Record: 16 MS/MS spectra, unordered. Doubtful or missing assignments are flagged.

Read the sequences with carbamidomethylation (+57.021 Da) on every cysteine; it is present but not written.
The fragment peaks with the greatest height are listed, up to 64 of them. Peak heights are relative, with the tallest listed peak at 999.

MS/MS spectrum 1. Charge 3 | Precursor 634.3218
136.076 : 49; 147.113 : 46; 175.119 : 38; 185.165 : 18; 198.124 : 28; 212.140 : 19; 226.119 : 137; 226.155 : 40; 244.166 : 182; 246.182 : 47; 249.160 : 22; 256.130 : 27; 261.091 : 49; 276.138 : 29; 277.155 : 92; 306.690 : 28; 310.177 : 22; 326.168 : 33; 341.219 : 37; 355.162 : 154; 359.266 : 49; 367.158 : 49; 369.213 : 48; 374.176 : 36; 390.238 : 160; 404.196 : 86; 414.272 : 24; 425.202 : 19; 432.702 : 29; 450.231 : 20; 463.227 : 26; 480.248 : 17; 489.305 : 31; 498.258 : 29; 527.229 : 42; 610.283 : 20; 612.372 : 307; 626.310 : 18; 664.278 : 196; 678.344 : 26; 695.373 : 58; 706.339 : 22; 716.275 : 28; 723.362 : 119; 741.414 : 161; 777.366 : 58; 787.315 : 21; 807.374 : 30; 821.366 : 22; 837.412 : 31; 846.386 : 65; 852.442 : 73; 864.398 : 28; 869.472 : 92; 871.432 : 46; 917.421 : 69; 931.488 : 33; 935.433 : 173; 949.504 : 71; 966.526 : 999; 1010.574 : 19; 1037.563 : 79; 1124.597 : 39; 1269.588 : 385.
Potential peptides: {"M[Oxidation]KQPM[Dioxidation]ISAPQEPTGLPK": "strong"}
Chemical formula: C81H137N21O27S2
Calculated mass: 1899.9434 Da
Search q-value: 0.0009
Species: Candidatus Nitrosocaldus
Peaks accounted for:
147.113 → y(1)
244.166 → y(2)
414.272 → y(4)
612.372 → y(6)
306.690 → y(6)²⁺
741.414 → y(7)
869.472 → y(8)
966.526 → y(9)
1037.563 → y(10)
1124.597 → y(11)
276.138 → b(2)
404.196 → b(3)
664.278 → b(5)
777.366 → b(6)
864.398 → b(7)
432.702 → b(7)²⁺
935.433 → b(8)
226.155 → y(2)-H2O
249.160 → y(5)-H2O²⁺
852.442 → y(8)-NH3
949.504 → y(9)-NH3
212.140 → b(2)-CH4SO
846.386 → b(7)-H2O
871.432 → b(8)-CH4SO
917.421 → b(8)-H2O
198.124 → QP-CO internal
226.119 → QP internal
256.130 → SAP internal
261.091 → PM[Dioxidation] internal
355.162 → PQE internal
369.213 → ISAP internal
374.176 → PM[Dioxidation]I internal
610.283 → PQEPTG internal

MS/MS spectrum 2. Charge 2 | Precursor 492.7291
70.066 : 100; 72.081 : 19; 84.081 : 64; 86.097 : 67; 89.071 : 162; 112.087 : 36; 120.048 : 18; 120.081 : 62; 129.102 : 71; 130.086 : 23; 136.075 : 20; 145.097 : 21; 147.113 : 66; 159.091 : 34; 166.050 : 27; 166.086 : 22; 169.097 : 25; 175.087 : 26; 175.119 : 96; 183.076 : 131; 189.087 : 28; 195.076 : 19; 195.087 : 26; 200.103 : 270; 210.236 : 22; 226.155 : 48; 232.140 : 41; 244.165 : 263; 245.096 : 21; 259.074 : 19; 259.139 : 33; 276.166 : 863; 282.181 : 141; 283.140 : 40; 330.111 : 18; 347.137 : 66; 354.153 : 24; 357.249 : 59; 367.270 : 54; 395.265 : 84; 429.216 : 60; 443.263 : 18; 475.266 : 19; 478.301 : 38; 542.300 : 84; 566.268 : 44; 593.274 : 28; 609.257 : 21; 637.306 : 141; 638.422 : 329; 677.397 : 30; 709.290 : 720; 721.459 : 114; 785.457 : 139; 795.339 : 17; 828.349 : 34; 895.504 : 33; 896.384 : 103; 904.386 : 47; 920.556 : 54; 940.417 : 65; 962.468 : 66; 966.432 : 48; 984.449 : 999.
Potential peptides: no confident match

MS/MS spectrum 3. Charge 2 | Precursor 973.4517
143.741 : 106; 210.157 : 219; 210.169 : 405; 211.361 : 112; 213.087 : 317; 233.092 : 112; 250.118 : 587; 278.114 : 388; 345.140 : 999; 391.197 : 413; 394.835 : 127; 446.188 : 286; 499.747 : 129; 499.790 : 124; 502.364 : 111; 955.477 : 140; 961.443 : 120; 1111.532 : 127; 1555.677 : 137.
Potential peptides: {"NYITTGM[Oxidation]DPAHIAVTPDN": "weak"}
Peaks accounted for:
345.140 → y(3)
446.188 → y(4)
278.114 → b(2)
391.197 → b(3)
250.118 → a(2)
213.087 → DP internal

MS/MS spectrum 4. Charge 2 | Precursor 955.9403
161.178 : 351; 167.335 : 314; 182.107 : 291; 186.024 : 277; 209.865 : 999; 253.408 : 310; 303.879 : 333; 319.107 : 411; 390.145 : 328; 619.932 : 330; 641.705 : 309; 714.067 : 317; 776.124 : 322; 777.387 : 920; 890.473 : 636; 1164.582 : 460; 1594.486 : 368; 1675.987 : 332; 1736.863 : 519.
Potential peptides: no confident match

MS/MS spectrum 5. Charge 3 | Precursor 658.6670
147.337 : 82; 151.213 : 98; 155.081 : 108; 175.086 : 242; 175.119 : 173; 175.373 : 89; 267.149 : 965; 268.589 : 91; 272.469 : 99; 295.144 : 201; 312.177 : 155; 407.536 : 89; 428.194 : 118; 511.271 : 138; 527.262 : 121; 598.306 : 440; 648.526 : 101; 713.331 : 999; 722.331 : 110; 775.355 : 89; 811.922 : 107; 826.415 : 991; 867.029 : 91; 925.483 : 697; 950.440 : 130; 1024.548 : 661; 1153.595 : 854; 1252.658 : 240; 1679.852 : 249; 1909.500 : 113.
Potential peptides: {"FFGPAW[Oxidation]VEVVIDSAQHR": "weak", "FFGP[Oxidation]AWVEVVIDSAQHR": "very weak"}
Peaks accounted for (top candidate):
175.119 → y(1)
312.177 → y(2)
511.271 → y(4)
598.306 → y(5)
713.331 → y(6)
826.415 → y(7)
925.483 → y(8)
1024.548 → y(9)
1153.595 → y(10)
1252.658 → y(11)
811.922 → y(14)²⁺
1679.852 → y(15)
295.144 → b(2)
722.331 → b(6)
950.440 → b(8)
267.149 → a(2)
155.081 → GP internal
428.194 → GPAW[Oxidation] internal

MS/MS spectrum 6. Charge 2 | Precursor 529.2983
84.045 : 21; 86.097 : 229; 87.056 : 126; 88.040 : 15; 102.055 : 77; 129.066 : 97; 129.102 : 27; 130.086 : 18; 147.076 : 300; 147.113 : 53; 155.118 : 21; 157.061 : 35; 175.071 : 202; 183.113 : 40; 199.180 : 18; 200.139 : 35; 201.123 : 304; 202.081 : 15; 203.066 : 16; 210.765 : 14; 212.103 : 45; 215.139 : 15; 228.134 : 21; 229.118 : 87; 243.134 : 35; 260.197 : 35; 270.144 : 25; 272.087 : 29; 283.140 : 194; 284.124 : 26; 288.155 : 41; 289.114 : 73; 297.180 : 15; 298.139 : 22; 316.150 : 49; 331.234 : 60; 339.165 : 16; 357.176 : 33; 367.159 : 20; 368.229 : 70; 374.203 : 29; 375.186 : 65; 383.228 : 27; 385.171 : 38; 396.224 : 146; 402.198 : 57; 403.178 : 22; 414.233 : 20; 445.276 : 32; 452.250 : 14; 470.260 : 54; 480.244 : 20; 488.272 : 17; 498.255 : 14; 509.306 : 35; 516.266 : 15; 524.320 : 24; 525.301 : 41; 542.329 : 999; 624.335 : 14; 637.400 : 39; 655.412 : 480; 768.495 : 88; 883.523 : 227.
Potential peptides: {"SSN[Deamidated]LIPNALK": "very strong"}
Chemical formula: C46H80N12O16
Calculated mass: 1056.5815 Da
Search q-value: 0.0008
Species: Candidatus Nitrosocaldus
Peaks accounted for:
147.113 → y(1)
260.197 → y(2)
331.234 → y(3)
445.276 → y(4)
542.329 → y(5)
655.412 → y(6)
768.495 → y(7)
883.523 → y(8)
175.071 → b(2)
403.178 → b(4)
516.266 → b(5)
129.102 → y(1)-H2O
130.086 → y(1)-NH3
525.301 → y(5)-NH3
157.061 → b(2)-H2O
272.087 → b(3)-H2O
385.171 → b(4)-H2O
498.255 → b(5)-H2O
147.076 → a(2)
375.186 → a(4)
488.272 → a(5)
201.123 → N[Deamidated]L-CO internal
203.066 → SN[Deamidated] internal
212.103 → PN internal
229.118 → N[Deamidated]L internal
283.140 → PNA internal
298.139 → SN[Deamidated]L-H2O internal
316.150 → SN[Deamidated]L internal
396.224 → IPNA internal
86.097 → immonium L/I
87.056 → immonium N

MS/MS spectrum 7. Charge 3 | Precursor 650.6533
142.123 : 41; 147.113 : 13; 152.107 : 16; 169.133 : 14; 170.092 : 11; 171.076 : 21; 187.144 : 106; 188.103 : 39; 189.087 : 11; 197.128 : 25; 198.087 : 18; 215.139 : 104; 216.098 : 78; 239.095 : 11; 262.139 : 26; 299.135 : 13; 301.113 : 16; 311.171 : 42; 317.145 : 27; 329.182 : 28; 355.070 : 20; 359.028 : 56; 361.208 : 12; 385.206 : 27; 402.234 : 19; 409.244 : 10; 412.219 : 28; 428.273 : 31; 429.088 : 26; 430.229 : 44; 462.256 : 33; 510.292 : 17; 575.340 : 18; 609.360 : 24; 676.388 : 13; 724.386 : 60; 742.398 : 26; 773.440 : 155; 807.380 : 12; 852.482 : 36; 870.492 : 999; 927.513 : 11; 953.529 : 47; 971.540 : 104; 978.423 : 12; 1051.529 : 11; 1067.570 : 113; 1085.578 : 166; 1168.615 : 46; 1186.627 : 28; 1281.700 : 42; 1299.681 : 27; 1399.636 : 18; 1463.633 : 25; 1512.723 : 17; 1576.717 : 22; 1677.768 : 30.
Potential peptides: {"TGLTLEQIDAM[Oxidation]GCDPRR isolated at M+1": "weak"}
Peaks accounted for:
428.273 → y(3)
978.423 → y(8)
1463.633 → y(12)
1576.717 → y(13)
1677.768 → y(14)
1399.636 → y(12)-CH4SO
1512.723 → y(13)-CH4SO

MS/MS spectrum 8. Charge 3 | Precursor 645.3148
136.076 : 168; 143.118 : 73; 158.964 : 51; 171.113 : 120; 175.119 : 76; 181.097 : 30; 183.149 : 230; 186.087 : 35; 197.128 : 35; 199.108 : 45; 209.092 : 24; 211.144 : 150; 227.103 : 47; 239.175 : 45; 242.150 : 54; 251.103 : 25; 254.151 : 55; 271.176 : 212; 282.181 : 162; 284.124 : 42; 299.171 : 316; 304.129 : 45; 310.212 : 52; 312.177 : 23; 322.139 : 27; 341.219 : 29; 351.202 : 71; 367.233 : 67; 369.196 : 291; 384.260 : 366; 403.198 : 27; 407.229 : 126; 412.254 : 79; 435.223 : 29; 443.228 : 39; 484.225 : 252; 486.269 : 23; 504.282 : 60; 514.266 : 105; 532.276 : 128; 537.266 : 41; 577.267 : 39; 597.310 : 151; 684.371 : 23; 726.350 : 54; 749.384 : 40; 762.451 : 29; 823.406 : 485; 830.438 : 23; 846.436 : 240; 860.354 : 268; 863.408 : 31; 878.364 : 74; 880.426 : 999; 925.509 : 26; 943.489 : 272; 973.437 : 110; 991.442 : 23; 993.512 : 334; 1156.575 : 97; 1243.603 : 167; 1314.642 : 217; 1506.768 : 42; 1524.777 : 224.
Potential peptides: {"EPPGNVFDIPPGGEVPYK and a sodium ion in place of a proton (+21.982 Da), position not fixed by the fragments": "weak"}
Peaks accounted for:
407.229 → y(3)
749.384 → y(7)
846.436 → y(8)
943.489 → y(9)
227.103 → b(2)
878.364 → b(8)
991.442 → b(9)
209.092 → b(2)-H2O
577.267 → b(6)-NH3
860.354 → b(8)-H2O
973.437 → b(9)-H2O
199.108 → a(2)
136.076 → immonium Y

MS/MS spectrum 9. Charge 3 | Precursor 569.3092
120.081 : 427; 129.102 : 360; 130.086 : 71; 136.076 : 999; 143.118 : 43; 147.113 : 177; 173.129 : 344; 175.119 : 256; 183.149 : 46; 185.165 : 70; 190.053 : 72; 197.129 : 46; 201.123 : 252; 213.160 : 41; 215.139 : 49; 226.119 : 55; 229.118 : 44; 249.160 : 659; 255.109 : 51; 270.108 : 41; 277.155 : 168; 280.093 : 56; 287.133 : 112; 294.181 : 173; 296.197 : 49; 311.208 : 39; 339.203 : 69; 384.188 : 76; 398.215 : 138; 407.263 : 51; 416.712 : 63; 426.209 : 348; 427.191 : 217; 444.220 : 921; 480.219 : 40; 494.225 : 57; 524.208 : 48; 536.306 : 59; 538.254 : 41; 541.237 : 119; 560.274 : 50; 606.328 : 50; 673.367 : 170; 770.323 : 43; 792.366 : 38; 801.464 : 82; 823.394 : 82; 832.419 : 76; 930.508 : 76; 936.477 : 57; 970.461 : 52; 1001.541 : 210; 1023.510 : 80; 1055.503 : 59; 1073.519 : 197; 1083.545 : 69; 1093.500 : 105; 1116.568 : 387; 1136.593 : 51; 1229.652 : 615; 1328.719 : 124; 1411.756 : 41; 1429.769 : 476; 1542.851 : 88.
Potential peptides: {"YLTVIDAEKHEIFK": "very strong"}
Chemical formula: C80H124N18O23
Calculated mass: 1704.9087 Da
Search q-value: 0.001
Species: Candidatus Nitrosocaldus
Peaks accounted for:
147.113 → y(1)
294.181 → y(2)
407.263 → y(3)
536.306 → y(4)
673.367 → y(5)
801.464 → y(6)
930.508 → y(7)
1001.541 → y(8)
1116.568 → y(9)
1229.652 → y(10)
1328.719 → y(11)
1429.769 → y(12)
1542.851 → y(13)
277.155 → b(2)
129.102 → y(1)-H2O
130.086 → y(1)-NH3
606.328 → y(10)-H2O²⁺
1411.756 → y(12)-H2O
249.160 → a(2)
173.129 → TV-CO internal
185.165 → VI-CO internal
197.129 → LT-H2O internal
201.123 → TV internal
213.160 → VI internal
215.139 → LT internal
229.118 → ID internal
120.081 → immonium F
136.076 → immonium Y

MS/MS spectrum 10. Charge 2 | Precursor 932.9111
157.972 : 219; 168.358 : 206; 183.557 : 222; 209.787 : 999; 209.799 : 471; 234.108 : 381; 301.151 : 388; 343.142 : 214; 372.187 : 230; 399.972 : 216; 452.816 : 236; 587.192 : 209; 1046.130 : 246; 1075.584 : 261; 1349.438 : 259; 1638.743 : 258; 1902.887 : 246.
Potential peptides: {"NSVADDGINIADGSSGGTTN": "weak"}
Peaks accounted for:
234.108 → y(2)
301.151 → b(3)
372.187 → b(4)

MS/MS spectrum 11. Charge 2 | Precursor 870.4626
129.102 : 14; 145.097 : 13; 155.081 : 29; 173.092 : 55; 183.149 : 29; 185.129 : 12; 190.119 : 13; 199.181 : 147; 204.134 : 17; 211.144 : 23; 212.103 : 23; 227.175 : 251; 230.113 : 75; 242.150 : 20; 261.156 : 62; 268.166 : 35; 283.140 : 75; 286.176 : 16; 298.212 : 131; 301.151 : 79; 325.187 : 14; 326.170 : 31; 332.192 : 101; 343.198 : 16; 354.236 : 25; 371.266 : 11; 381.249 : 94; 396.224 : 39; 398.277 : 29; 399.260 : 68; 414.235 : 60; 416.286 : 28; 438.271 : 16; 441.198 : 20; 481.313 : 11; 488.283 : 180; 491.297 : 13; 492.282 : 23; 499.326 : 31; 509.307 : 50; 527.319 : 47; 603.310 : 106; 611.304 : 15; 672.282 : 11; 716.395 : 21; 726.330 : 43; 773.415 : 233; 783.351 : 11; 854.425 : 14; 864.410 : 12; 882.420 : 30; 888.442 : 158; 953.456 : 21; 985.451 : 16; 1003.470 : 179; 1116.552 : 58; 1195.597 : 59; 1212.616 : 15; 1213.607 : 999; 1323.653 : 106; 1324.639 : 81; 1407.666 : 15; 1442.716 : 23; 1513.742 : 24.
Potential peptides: {"LLATQPIDN[Deamidated]GIDGVAGGK": "very strong"}
Chemical formula: C75H126N20O27
Calculated mass: 1738.9101 Da
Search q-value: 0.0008
Species: Candidatus Nitrosocaldus
Peaks accounted for:
204.134 → y(2)
261.156 → y(3)
332.192 → y(4)
488.283 → y(6)
603.310 → y(7)
716.395 → y(8)
773.415 → y(9)
888.442 → y(10)
1003.470 → y(11)
1116.552 → y(12)
1213.607 → y(13)
1442.716 → y(15)
1513.742 → y(16)
227.175 → b(2)
298.212 → b(3)
399.260 → b(4)
527.319 → b(5)
129.102 → y(1)-H2O
414.235 → y(5)-NH3
985.451 → y(11)-H2O
1195.597 → y(13)-H2O
1323.653 → y(14)-H2O
1324.639 → y(14)-NH3
381.249 → b(4)-H2O
509.307 → b(5)-H2O
199.181 → a(2)
371.266 → a(4)
499.326 → a(5)
145.097 → AT-CO internal
155.081 → AT-H2O internal
173.092 → AT internal
183.149 → PI-CO internal
185.129 → LA internal
211.144 → PI internal
212.103 → TQ-H2O internal
230.113 → TQ internal
268.166 → LAT-H2O internal
283.140 → ATQ-H2O internal
286.176 → LAT internal
301.151 → ATQ internal
326.170 → PID internal
441.198 → PIDN[Deamidated] internal
611.304 → PIDN[Deamidated]GI internal

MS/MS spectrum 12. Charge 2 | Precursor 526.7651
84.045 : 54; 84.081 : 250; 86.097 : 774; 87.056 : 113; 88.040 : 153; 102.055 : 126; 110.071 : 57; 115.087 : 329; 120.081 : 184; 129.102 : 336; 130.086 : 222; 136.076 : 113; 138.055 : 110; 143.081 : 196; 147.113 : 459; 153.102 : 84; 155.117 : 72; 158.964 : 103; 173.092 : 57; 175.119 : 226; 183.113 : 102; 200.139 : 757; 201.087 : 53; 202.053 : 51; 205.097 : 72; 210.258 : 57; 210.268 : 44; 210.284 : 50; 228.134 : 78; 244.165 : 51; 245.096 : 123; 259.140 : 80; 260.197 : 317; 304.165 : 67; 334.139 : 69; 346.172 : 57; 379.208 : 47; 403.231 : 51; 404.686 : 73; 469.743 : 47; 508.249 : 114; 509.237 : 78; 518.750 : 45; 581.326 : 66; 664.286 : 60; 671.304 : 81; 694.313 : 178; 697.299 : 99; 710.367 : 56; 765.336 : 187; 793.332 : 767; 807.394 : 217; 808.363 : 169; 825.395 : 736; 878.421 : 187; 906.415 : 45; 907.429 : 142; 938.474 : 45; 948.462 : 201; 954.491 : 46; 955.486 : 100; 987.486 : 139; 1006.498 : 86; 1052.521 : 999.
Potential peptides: {"NIDEVAELK with a sodium ion in place of a proton (+21.982 Da) (unlocalised)": "strong"}
Species: Candidatus Nitrosocaldus
Peaks accounted for:
147.113 → y(1)
260.197 → y(2)
581.326 → y(5)
710.367 → y(6)
825.395 → y(7)
938.474 → y(8)
469.743 → y(8)²⁺
228.134 → b(2)
793.332 → b(7)
906.415 → b(8)
129.102 → y(1)-H2O
130.086 → y(1)-NH3
808.363 → y(7)-NH3
404.686 → y(7)-NH3²⁺
87.056 → a(1)
200.139 → a(2)
765.336 → a(7)
878.421 → a(8)
1052.521 → p
84.045 → immonium E-H2O
84.081 → immonium K-NH3
86.097 → immonium L/I
88.040 → immonium D
102.055 → immonium E

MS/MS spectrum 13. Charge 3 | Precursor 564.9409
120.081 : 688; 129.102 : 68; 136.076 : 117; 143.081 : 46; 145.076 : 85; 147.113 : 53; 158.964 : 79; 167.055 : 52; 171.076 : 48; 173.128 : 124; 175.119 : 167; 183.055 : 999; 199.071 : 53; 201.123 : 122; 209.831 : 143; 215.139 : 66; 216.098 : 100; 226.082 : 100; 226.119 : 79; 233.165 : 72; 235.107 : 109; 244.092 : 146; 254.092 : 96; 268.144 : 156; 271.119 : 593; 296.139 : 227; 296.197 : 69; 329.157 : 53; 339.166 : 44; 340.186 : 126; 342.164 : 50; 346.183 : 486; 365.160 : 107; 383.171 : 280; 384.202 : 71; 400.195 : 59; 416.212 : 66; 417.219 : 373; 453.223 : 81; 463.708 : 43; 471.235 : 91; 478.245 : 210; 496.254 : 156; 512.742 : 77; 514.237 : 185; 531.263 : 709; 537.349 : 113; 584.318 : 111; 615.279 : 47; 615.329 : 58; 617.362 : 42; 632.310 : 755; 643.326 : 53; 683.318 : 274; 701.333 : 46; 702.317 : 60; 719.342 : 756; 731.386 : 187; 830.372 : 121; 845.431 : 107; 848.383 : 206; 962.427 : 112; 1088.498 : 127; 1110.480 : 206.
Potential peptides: not identified

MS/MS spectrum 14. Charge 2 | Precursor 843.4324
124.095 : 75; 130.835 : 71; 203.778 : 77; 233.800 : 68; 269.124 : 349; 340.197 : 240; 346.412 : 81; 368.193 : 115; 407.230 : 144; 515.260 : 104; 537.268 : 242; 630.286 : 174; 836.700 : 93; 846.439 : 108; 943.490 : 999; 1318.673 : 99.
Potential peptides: {"PGNVFDIPPGGEVPYK": "strong"}
Chemical formula: C79H116N18O23
Calculated mass: 1684.8461 Da
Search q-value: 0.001
Species: Candidatus Nitrosocaldus
Peaks accounted for:
407.230 → y(3)
846.439 → y(8)
943.490 → y(9)
1318.673 → y(12)
269.124 → b(3)
368.193 → b(4)
515.260 → b(5)
630.286 → b(6)
340.197 → a(4)
537.268 → PPGGEV internal

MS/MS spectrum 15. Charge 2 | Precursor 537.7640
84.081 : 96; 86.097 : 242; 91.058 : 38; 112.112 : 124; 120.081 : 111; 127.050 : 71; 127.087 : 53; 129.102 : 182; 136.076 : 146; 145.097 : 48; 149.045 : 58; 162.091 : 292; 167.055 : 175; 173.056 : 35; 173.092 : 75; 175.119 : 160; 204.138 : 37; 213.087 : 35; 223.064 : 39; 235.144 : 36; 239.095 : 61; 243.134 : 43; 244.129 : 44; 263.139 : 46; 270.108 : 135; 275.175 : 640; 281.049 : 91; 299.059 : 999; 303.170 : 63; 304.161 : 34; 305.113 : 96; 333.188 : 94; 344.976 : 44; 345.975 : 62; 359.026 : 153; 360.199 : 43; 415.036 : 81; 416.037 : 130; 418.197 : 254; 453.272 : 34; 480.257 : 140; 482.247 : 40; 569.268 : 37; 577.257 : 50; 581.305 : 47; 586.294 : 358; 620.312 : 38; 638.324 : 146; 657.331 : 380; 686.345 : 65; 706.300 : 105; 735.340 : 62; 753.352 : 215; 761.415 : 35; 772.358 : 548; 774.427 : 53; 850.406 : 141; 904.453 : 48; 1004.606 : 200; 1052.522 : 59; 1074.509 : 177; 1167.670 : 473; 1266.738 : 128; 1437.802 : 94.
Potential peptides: {"[Delta:H(2)C(2)]-LYDAPENAR": "strong"}
Calculated mass: 1073.5142 Da
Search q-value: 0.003
Species: Candidatus Nitrosocaldus
Peaks accounted for:
175.119 → y(1)
360.199 → y(3)
657.331 → y(6)
772.358 → y(7)
303.170 → b(2)
418.197 → b(3)
569.268 → y(5)-NH3
112.112 → a(1)
275.175 → a(2)
86.097 → immonium L/I
136.076 → immonium Y

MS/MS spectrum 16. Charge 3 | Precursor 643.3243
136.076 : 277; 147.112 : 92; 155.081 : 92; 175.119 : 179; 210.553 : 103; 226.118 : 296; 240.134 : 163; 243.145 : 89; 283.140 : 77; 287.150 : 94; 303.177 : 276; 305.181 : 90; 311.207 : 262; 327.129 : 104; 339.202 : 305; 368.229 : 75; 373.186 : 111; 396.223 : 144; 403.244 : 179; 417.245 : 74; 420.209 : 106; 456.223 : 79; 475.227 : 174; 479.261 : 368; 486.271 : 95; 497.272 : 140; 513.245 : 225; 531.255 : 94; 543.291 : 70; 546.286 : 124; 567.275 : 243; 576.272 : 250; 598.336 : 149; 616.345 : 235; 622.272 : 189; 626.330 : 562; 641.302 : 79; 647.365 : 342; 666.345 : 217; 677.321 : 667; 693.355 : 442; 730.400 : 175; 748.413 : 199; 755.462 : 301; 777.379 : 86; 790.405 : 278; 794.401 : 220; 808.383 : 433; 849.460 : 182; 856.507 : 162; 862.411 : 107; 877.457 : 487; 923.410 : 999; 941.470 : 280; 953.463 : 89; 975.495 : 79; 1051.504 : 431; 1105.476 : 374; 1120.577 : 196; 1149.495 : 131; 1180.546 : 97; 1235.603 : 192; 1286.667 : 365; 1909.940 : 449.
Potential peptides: {"FRVPFTEKDDFELER": "strong"}
Chemical formula: C88H130N22O27
Calculated mass: 1926.9476 Da
Peaks accounted for:
175.119 → y(1)
417.245 → y(3)
546.286 → y(4)
693.355 → y(5)
808.383 → y(6)
923.410 → y(7)
1051.504 → y(8)
1180.546 → y(9)
641.302 → y(10)²⁺
403.244 → b(3)
647.365 → b(5)
748.413 → b(6)
877.457 → b(7)
1120.577 → b(9)
1235.603 → b(10)
287.150 → b(2)-NH3
730.400 → b(6)-H2O
849.460 → a(7)

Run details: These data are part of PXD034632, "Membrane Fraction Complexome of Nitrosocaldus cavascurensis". The sample originates from Candidatus Nitrosocaldus cavascurensis. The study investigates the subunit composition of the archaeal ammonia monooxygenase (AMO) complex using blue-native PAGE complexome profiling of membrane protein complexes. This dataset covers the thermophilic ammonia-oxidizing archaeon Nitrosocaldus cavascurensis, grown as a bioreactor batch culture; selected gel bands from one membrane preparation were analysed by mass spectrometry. Digestion enzyme: trypsin. Measurements were performed with Q Exactive HF as the instrument. The software merged each recognised isotope cluster into one peak at charge 1.